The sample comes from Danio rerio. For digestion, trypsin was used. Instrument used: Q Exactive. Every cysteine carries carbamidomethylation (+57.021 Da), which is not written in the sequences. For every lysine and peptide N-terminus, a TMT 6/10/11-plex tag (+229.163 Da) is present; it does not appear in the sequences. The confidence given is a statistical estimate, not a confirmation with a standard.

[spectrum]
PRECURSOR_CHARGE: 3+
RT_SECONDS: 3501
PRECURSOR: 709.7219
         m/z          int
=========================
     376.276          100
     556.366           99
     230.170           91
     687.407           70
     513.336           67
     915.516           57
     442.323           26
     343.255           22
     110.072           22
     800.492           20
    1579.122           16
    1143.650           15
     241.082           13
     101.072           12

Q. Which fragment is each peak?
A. {"376.28": "y1 +K", "513.34": "y2 +H", "343.26": "b1 +L", "442.32": "b2 +V", "556.37": "b3 +N", "687.41": "b4 +M", "800.49": "b5 +L", "915.52": "b6 +D", "101.07": "Q immonium", "110.07": "H immonium", "230.17": "intact tag"}

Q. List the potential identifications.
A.
* LVNMLDTVQENQHK (99%)